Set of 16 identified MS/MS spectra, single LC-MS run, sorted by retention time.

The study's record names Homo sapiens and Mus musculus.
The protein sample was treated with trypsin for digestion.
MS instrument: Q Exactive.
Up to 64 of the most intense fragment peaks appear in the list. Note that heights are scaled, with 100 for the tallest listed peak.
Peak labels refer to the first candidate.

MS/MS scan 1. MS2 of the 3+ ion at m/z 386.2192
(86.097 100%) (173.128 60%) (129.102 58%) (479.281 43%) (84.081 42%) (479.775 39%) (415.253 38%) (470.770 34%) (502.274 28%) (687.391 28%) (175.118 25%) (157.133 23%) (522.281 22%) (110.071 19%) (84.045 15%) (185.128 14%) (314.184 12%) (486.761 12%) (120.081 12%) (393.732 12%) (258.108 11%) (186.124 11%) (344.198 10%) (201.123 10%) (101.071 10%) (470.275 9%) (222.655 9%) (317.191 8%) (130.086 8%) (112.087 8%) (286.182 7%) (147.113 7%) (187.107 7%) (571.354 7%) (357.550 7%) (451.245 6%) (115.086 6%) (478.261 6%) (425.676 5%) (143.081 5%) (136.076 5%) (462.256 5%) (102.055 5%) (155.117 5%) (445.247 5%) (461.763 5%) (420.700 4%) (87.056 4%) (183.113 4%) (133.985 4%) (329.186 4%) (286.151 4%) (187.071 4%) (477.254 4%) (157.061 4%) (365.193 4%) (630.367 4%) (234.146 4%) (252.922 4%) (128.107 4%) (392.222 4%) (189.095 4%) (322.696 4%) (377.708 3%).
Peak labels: 175.12: y1 +R, 445.25: y4 +AAQ, 502.27: y5 +G, 630.37: y6 +K, 687.39: y7 +G, 344.20: y7++, 393.73: y8++ +V, 451.25: y9++ +D, 486.76: y10++ +A, 522.28: y11++ +A, 185.13: b2 +LA, 392.22: b9++, 286.15: y2-NH3, 157.13: a2, 258.11: internal AAD, 314.18: internal GKGA, 84.05: Q-NH3 immonium, 84.08: K-NH3 immonium, 86.10: L/I immonium, 101.07: Q immonium, 112.09: R-NH3 immonium
Proposed peptide: LAADVGKGAAQR
Conf.: near certain
PTMs: none
Precursor error: -0.2 ppm
Stretches of unproven order: A10-Q11

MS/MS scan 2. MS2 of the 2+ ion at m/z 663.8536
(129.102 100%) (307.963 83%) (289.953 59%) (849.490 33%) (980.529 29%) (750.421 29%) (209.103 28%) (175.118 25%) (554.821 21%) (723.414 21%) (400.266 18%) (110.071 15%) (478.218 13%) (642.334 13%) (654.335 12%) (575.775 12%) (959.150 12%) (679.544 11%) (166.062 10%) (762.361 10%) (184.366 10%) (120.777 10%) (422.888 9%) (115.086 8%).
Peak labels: 175.12: y1 +R, 750.42: y7, 849.49: y8 +V, 980.53: y9 +M, 554.82: y10++ +K, 478.22: b4
Proposed peptide: SMKMVAAAKYAR
Conf.: very likely
PTMs: none
Precursor error: -1.6 ppm
Stretches of unproven order: S1-M2, A6-A11

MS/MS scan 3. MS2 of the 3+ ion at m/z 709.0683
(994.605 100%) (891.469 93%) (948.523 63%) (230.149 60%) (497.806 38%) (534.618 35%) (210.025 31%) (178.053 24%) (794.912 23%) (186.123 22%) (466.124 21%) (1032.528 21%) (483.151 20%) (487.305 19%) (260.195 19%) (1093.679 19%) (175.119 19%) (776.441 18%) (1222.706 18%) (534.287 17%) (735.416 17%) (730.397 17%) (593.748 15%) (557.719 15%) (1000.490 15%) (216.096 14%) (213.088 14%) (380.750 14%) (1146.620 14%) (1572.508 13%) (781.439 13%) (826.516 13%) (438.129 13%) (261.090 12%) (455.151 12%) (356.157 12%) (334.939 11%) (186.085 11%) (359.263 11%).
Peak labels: 260.20: y2 +LK, 359.26: y3 +V, 826.52: y7, 994.61: y9 +PA, 497.81: y9++, 1093.68: y10 +V, 1222.71: y11 +E, 776.44: y14++ +SEI, 948.52: y18++, 230.15: b2 +TK, 1032.53: b10
Proposed peptide: TKLGSSSEIEVPAKTTHVLK
Conf.: very likely
PTMs: none
Precursor error: +1.9 ppm
Stretches of unproven order: T1-K2, L3-S6, S7-I9, P12-A13, K14-H17, L19-K20

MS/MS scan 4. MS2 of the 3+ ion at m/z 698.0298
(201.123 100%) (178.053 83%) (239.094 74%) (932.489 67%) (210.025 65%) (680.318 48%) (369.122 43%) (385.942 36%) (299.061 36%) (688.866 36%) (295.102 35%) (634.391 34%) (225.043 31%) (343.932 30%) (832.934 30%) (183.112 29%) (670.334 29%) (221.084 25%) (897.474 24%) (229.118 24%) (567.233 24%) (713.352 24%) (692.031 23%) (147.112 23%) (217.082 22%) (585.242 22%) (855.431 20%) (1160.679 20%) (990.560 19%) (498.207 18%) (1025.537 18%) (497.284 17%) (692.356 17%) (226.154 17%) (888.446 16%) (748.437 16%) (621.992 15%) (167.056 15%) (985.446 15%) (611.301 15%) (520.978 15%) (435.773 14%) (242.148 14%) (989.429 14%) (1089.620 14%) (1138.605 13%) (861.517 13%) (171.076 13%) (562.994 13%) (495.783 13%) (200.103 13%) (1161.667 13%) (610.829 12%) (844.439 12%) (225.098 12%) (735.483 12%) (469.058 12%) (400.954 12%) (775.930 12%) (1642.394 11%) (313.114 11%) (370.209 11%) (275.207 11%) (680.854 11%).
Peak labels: 147.11: y1 +K, 634.39: y5, 748.44: y6 +N, 861.52: y7 +L, 990.56: y8 +E, 495.78: y8++, 1089.62: y9 +V, 1160.68: y10 +A, 832.93: y14++, 932.49: y16++ +AQ, 621.99: y16+++, 229.12: b2 +EV, 888.45: y15-NH3++, 985.45: b9-H2O, 201.12: a2, 692.03: precursor-H2O+++, 692.36: precursor-NH3+++
Proposed peptide: EVAQDC[Carbamidomethyl]TKAVELNPKYVK
Conf.: near certain
PTMs: carbamidomethylation on C6
Precursor error: +0.3 ppm
Stretches of unproven order: E1-V2, A3-Q4, D5-K8, P14-V17

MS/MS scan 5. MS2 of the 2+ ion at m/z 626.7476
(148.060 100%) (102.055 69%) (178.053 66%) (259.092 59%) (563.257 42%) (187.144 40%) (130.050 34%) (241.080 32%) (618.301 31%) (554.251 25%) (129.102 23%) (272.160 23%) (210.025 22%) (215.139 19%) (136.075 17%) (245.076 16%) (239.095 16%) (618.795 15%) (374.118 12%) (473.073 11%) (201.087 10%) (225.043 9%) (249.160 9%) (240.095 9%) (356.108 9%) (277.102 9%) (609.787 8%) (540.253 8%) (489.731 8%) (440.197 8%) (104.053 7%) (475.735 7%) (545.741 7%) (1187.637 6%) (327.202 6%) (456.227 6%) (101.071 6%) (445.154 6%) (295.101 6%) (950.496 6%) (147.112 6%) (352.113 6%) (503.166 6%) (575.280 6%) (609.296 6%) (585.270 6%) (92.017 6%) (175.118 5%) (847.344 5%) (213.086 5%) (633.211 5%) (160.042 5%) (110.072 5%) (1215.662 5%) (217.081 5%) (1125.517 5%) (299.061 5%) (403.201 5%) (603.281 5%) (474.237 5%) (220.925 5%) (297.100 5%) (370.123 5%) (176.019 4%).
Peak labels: 148.06: y1 +E, 277.10: y2 +E, 215.14: b2 +TL, 272.16: b3 +G, 403.20: b4 +M, 474.24: b5 +A, 603.28: b6 +E, 847.34: b8 +ED, 130.05: y1-H2O, 259.09: y2-H2O, 503.17: y4-H2O, 456.23: b5-H2O, 585.27: b6-H2O, 187.14: a2, 356.11: internal EED-H2O, 374.12: internal EED, 445.15: internal AEED, 102.06: E immonium, 104.05: M immonium
Proposed peptide: TLGMAEEDEEE
Conf.: near certain
PTMs: none
Precursor error: -0.5 ppm
Stretches of unproven order: T1-L2, E7-D8

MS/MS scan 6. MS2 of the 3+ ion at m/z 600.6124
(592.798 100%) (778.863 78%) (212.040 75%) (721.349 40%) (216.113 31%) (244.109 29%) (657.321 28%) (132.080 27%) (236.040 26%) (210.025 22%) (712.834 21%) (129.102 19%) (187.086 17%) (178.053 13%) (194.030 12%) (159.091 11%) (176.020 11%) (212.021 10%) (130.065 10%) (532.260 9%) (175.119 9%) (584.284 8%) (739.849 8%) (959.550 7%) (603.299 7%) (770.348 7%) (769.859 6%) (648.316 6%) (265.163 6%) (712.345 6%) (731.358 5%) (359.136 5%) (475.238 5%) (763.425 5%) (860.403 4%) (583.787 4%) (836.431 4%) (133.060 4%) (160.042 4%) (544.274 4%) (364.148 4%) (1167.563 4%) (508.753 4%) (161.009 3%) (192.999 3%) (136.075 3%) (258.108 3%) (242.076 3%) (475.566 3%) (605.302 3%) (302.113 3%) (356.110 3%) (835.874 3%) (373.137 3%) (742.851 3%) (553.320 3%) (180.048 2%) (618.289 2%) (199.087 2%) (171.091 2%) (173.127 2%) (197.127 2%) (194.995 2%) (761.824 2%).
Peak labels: 175.12: y1 +R, 475.24: y4 +GGW, 532.26: y5 +G, 603.30: y6 +A, 731.36: y7 +Q, 860.40: y8 +E, 508.75: y9++ +R, 544.27: y10++ +A, 592.80: y11++ +P, 657.32: y12++ +E, 721.35: y13++ +Q, 778.86: y14++ +D, 244.11: b2 +GW, 359.14: b3 +D, 1167.56: y11-NH3, 583.79: y11-H2O++, 584.28: y11-NH3++, 648.32: y12-H2O++, 712.35: y13-H2O++, 712.83: y13-NH3++, 769.86: y14-H2O++, 770.35: y14-NH3++, 216.11: a2, 258.11: internal QE, 302.11: internal WD, 373.14: internal DQE, 159.09: W immonium
Proposed peptide: GWDQEPAREQAGGGWR
Conf.: near certain
PTMs: none
Precursor error: +1.0 ppm
Stretches of unproven order: G1-W2, G13-W15

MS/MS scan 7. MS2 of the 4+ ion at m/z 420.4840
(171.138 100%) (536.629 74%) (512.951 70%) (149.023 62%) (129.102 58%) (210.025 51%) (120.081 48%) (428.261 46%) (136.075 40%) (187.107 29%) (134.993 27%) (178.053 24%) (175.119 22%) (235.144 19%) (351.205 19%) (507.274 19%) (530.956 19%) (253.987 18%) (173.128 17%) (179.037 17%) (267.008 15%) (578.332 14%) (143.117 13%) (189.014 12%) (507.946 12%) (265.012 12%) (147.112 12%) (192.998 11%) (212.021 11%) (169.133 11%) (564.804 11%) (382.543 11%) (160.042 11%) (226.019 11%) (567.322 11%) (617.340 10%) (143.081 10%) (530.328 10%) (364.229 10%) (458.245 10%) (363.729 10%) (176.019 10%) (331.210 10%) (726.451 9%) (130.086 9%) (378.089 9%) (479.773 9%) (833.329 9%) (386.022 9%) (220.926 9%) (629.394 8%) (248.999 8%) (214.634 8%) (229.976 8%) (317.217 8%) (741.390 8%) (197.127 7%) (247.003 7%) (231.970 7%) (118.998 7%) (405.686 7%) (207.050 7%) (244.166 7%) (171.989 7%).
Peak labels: 175.12: y1 +R, 351.21: y5++, 479.77: y7++ +KE, 617.34: y9++ +FQ, 512.95: y11+++ +FR, 536.63: y12+++ +A, 143.08: b2 +AA, 120.08: F immonium
Proposed peptide: AAFRFQKELERQR
Conf.: near certain
PTMs: none
Precursor error: +0.3 ppm
Stretches of unproven order: F3-R4, F5-Q6, K7-E8, L9-Q12

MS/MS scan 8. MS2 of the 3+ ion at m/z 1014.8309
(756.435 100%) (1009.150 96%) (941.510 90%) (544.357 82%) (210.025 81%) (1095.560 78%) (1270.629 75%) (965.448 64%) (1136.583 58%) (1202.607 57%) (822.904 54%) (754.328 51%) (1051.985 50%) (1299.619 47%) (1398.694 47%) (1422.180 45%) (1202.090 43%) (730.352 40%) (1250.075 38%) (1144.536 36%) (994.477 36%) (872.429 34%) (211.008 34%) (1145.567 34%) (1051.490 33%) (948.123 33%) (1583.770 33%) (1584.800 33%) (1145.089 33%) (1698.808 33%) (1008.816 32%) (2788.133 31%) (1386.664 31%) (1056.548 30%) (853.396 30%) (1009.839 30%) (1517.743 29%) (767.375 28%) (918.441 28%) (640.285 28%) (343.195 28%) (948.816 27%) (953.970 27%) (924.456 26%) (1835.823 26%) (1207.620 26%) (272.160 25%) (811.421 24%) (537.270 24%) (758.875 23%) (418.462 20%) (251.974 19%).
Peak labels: 544.36: y5, 756.44: y7 +PD, 941.51: y9 +GQ, 1056.55: y10 +D, 1299.62: y12 +NE, 1398.69: y13 +V, 1583.77: y15 +GQ, 1698.81: y16 +D, 918.44: y17++ +H, 953.97: y18++ +A, 1095.56: y21++ +GLL, 1145.09: y22++ +V, 1202.09: y23++ +N, 1270.63: y24++ +H, 948.12: y27+++ +AAC[Carbamidomethyl], 272.16: b3 +SIA, 343.20: b4 +A, 640.29: b6 +C[Carbamidomethyl]H, 754.33: b7 +N, 853.40: b8 +V, 1136.58: b11 +GLL, 1207.62: b12 +A, 730.35: b14++ +HD, 758.88: b15++ +G, 822.90: b16++ +Q, 872.43: b17++ +V, 1051.49: b20++ +NED, 1250.08: b24++, 1008.82: precursor-H2O+++, 1009.15: precursor-NH3+++, 1051.99: b20++ 13C
Proposed peptide: SIAAC[Carbamidomethyl]HNVGLLAHDGQVNEDGQPDLGKAR
Conf.: near certain
PTMs: carbamidomethylation on C5
Precursor error: -0.9 ppm
Stretches of unproven order: S1-I2, G9-L11, N18-E19, G21-Q22, P23-D24, L25-R29

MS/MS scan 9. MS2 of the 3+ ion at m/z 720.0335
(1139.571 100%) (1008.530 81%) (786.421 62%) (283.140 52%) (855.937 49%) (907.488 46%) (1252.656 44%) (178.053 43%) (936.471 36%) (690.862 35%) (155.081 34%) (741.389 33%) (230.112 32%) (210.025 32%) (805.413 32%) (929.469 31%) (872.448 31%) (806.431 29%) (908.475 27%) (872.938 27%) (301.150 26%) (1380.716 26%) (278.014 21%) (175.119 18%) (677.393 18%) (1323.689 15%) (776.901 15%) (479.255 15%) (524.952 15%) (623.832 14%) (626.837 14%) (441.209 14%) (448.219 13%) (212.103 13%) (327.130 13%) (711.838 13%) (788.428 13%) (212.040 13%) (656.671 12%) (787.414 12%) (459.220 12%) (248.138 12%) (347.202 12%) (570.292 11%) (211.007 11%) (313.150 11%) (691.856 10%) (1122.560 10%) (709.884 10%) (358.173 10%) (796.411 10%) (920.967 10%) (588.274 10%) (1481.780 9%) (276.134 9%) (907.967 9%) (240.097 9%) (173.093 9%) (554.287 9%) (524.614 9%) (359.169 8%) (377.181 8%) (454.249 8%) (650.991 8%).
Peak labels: 175.12: y1 +R, 347.20: y3 +TA, 677.39: y6 +TTK, 806.43: y7 +E, 907.49: y8 +T, 454.25: y8++, 1008.53: y9 +T, 1139.57: y10 +M, 570.29: y10++, 1252.66: y11 +I, 626.84: y11++, 1323.69: y12 +A, 1380.72: y13 +G, 690.86: y13++, 1481.78: y14 +T, 741.39: y14++, 776.90: y15++ +A, 805.41: y16++ +G, 855.94: y17++ +T, 929.47: y18++ +F, 173.09: b2 +AT, 301.15: b3 +Q, 448.22: b4 +F, 788.43: y7-H2O, 1122.56: y10-NH3, 796.41: y16-H2O++, 920.97: y18-NH3++, 155.08: b2-H2O, 283.14: b3-H2O, 588.27: b6-H2O, 212.10: internal TQ-H2O, 230.11: internal TQ, 248.14: internal QF-CO, 276.13: internal QF, 359.17: internal TQF-H2O, 377.18: internal TQF
Proposed peptide: ATQFTGATGAIMTTETTKTAR
Conf.: near certain
PTMs: none
Precursor error: +2.4 ppm
Stretches of unproven order: A1-T2, T16-K18, T19-A20

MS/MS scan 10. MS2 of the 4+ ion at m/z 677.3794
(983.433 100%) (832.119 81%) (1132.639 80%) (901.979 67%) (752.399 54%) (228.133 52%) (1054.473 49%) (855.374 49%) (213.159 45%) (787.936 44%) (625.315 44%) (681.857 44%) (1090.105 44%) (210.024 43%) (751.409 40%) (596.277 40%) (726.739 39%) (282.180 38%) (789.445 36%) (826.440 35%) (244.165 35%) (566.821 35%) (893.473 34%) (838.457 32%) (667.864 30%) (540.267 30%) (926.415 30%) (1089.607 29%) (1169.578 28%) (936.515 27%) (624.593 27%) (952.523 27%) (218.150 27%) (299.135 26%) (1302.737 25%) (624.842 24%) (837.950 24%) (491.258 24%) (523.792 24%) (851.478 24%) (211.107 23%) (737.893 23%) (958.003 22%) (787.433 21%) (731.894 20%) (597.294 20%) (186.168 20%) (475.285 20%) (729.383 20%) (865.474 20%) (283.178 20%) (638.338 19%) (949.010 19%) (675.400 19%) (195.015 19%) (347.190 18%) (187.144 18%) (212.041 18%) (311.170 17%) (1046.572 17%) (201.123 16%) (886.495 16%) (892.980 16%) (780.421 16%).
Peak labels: 218.15: y2 +AK, 347.19: y3 +E, 475.29: y4 +K, 675.40: y6 +TV, 789.45: y7 +N, 936.52: y8 +F, 1132.64: y10 +PV, 566.82: y10++, 1302.74: y12 +GL, 1089.61: y21++, 726.74: y21+++, 832.12: y25+++, 213.16: b2 +LV, 787.94: b17++, 787.43: b24+++, 201.12: y2-NH3, 283.18: internal PGK, 1090.11: y21++ 13C
Proposed peptide: LVGGTTPGKGGQTHLGLPVFNTVKEAK
Conf.: very likely
PTMs: none
Precursor error: +0.8 ppm
Stretches of unproven order: L1-V2, G3-T6, P7-L15, G16-L17, P18-V19, T22-V23, A26-K27

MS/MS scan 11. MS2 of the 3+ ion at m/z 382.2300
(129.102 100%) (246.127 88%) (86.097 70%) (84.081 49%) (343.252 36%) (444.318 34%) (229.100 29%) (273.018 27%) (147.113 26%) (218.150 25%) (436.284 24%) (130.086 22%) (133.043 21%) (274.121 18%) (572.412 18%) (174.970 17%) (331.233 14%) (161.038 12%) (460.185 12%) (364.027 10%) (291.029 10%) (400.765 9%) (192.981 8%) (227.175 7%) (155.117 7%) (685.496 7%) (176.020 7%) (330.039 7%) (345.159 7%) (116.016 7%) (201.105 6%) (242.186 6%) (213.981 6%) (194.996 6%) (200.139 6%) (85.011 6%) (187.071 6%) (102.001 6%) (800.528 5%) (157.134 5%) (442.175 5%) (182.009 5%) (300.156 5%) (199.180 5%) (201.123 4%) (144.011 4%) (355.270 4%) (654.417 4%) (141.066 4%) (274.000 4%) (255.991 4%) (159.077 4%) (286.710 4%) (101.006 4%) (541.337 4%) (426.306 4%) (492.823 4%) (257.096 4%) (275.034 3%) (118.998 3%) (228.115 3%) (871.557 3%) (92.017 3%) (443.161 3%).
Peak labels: 147.11: y1 +K, 218.15: y2 +A, 331.23: y3 +L, 444.32: y4 +L, 572.41: y5 +K, 286.71: y5++, 685.50: y6 +L, 343.25: y6++, 800.53: y7 +D, 400.77: y7++, 871.56: y8 +A, 436.28: y8++, 492.82: y9++ +I, 274.12: b2 +C[Carbamidomethyl]I, 345.16: b3 +A, 460.19: b4 +D, 129.10: y1-H2O, 130.09: y1-NH3, 200.14: y2-H2O, 201.12: y2-NH3, 426.31: y4-H2O, 442.18: b4-H2O, 133.04: a1, 246.13: a2, 159.08: internal AD-CO, 187.07: internal AD, 199.18: internal LL-CO, 227.18: internal LL, 242.19: internal LK, 300.16: internal IAD, 355.27: internal LKL, 84.08: K-NH3 immonium, 86.10: L/I immonium
Proposed peptide: C[Carbamidomethyl]IADLKLLAK
Conf.: near certain
PTMs: carbamidomethylation on C1
Precursor error: -0.3 ppm
Stretches of unproven order: none

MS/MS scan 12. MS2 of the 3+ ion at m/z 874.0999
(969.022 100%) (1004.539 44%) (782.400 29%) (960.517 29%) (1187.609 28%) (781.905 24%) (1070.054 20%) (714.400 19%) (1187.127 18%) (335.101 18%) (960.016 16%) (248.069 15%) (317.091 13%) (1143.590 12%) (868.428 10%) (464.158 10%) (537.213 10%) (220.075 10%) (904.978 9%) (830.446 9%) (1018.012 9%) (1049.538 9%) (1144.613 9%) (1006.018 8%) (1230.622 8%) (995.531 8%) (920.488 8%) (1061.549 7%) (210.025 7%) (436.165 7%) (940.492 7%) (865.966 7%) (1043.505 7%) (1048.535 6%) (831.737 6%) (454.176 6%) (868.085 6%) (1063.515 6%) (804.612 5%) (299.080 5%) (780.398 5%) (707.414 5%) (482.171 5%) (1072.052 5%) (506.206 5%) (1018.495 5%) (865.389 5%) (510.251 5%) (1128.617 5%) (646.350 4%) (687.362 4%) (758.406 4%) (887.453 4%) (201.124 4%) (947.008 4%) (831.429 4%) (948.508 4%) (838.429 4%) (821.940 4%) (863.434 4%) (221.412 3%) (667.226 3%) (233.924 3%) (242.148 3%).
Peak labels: 714.40: y12++, 920.49: y16++, 969.02: y17++ +P, 1004.54: y18++ +A, 1070.05: y19++ +M, 1143.59: y20++ +F, 1187.13: y21++ +S, 1230.62: y22++ +S, 248.07: b2 +C[Carbamidomethyl]S, 335.10: b3 +S, 482.17: b4 +F, 960.02: y17-H2O++, 960.52: y17-NH3++, 995.53: y18-H2O++, 1061.55: y19-NH3++, 317.09: b3-H2O, 464.16: b4-H2O, 220.08: a2, 454.18: a4, 868.09: precursor-H2O+++, 868.43: precursor-NH3+++, 201.12: internal VT, 510.25: internal PPVTD
Proposed peptide: C[Carbamidomethyl]SSFMAPPVTDLGELRRRPGDMK
Conf.: very likely
PTMs: carbamidomethylation on C1
Precursor error: +2.2 ppm
Stretches of unproven order: P8-D11, L12-K23

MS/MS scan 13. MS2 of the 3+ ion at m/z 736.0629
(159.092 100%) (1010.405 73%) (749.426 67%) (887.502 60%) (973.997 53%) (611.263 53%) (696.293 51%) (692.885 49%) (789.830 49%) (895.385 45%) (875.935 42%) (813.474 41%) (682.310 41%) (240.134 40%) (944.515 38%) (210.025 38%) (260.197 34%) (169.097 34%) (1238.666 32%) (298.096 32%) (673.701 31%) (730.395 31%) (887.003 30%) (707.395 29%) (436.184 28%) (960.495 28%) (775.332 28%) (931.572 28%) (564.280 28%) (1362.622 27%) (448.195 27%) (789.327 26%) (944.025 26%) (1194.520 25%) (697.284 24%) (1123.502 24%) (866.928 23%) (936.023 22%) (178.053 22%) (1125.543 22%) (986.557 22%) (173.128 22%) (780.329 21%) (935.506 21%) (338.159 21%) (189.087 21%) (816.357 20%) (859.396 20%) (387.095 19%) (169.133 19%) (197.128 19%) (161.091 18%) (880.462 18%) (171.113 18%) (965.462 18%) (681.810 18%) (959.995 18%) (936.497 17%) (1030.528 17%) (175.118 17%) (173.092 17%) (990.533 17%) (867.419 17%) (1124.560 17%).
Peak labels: 260.20: y2 +IK, 692.89: y13++, 749.43: y14++ +I, 813.47: y15++ +K, 887.00: y16++ +F, 944.03: y17++ +N, 189.09: b2 +ST, 875.94: b16++, 974.00: b18++ +PV, 1030.53: b19++ +I, 935.51: y17-NH3++, 866.93: b16-H2O++, 867.42: b16-NH3++, 161.09: a2, 887.50: y16++ 13C
Proposed peptide: STMNFKIGGVTERMPTPVIK
Conf.: very likely
PTMs: none
Precursor error: +0.9 ppm
Stretches of unproven order: S1-T2, G8-T16, P17-V18

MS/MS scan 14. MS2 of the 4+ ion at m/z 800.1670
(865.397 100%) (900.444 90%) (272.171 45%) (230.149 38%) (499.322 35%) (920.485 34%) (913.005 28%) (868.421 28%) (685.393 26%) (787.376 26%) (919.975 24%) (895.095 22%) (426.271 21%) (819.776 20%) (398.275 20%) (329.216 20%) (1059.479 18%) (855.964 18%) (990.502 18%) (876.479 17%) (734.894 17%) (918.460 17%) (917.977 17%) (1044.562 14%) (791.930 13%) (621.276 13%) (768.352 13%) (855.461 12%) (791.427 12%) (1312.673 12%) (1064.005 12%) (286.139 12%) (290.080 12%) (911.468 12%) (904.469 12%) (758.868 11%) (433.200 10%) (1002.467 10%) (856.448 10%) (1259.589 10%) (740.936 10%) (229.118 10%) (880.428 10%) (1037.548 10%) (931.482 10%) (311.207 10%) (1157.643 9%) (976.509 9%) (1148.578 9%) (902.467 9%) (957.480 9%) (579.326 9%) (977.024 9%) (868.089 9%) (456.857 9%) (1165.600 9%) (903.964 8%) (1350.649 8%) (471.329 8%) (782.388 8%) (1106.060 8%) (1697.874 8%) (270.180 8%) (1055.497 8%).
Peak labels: 621.28: y6, 768.35: y7 +F, 865.40: y8 +P, 433.20: y8++, 1002.47: y9 +H, 1059.48: y10 +G, 1259.59: y12 +SL, 758.87: y15++ +GSL, 787.38: y16++ +G, 880.43: y17++ +W, 868.09: y24+++, 900.44: y25+++ +P, 230.15: b2 +TK, 329.22: b3 +V, 499.32: b5 +GL, 902.47: b26+++, 311.21: b3-H2O, 904.47: b17-H2O++, 471.33: a5, 270.18: internal VGL, 398.28: internal KVGL
Proposed peptide: TKVGLPPLEKFNNWGGSLSLGHPFGATGC[Carbamidomethyl]R
Conf.: very likely
PTMs: carbamidomethylation on C29
Precursor error: +4.6 ppm
Stretches of unproven order: T1-K2, G4-L5, P7-N13, G16-L18, S19-L20, G25-A26, T27-R30

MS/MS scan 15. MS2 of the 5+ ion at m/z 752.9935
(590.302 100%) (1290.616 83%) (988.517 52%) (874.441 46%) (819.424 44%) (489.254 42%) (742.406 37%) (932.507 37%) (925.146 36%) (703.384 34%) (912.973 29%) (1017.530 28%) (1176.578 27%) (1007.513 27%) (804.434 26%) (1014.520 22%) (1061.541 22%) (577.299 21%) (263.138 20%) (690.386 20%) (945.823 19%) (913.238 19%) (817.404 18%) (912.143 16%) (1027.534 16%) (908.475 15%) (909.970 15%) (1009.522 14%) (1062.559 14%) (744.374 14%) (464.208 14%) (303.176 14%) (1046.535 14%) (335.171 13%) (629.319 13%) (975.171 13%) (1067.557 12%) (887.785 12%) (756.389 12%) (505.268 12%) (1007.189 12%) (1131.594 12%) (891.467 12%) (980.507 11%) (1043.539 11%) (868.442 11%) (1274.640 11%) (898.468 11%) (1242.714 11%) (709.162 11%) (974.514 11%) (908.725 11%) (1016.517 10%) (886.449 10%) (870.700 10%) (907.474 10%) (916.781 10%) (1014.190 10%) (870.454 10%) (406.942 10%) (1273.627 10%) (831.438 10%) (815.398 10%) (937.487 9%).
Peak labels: 303.18: y2 +QR, 489.25: y3 +W, 590.30: y4 +T, 703.38: y5 +I, 804.43: y6 +T, 891.47: y7 +S, 988.52: y8 +P, 909.97: y15++, 1017.53: y17++ +SK, 1131.59: y19++ +EV, 874.44: y22+++ +TEE, 912.14: y23+++ +L, 945.82: y24+++ +T, 1007.19: y26+++ +PS, 742.41: b7, 1027.53: b10 +PST, 925.15: b25+++, 908.48: b9-H2O, 1009.52: b10-H2O, 505.27: b10-H2O++
Proposed peptide: LGINKTDPSTLTEEEVSKFARLDIDPSTITWQR
Conf.: very likely
PTMs: none
Precursor error: -0.2 ppm
Stretches of unproven order: L1-D7, P8-S9, T12-E14, E15-V16, S17-K18, F19-D25, Q32-R33
Apparently also in the isolation window: TLNDELEIIEGMK (2+), giving 335.17: y3, 577.30: y5, 690.39: y6, 819.42: y7, 932.51: y8, 1176.58: y10, 1290.62: y11

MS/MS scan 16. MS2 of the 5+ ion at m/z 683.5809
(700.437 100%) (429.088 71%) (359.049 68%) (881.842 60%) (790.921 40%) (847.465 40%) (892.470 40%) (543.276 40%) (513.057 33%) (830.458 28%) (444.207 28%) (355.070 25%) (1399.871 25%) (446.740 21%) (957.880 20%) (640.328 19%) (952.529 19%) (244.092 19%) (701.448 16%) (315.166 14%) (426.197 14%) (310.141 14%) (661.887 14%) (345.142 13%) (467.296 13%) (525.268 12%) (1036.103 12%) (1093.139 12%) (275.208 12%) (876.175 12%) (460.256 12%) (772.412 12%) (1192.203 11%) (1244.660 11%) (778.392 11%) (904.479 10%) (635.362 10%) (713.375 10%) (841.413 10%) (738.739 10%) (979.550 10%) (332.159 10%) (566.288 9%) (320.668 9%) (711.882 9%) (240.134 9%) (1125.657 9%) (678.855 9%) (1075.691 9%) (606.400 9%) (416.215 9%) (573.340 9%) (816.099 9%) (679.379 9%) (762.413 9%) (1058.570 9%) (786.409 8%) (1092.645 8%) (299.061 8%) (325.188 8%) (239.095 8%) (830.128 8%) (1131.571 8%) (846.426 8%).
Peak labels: 275.21: y2 +KK, 606.40: y5 +FAI, 1075.69: y9, 1399.87: y12 +PQV, 700.44: y12++, 467.30: y12+++, 979.55: y17++, 1036.10: y18++ +L, 1092.65: y19++ +I, 1192.20: y21++ +AK, 881.84: y23+++ +PY, 957.88: y25+++ +PM, 444.21: b5, 543.28: b6 +V, 640.33: b7 +P, 240.13: b3-H2O, 426.20: b5-H2O, 525.27: b6-H2O, 416.22: a5, 244.09: internal GAD, 315.17: internal NSI, 325.19: internal PQV, 332.16: internal PYA, 345.14: internal TGAD, 460.26: internal PYAK, 573.34: internal PYAKI, 1093.14: y19++ 13C
Proposed peptide: VTGADVPMPYAKILEDNSIPQVKDIIFAIKK
Conf.: very likely
PTMs: none
Precursor error: +0.0 ppm
Stretches of unproven order: V1-D5, P9-Y10, A11-K12, E15-I19, P20-V22, K23-I26, F27-I29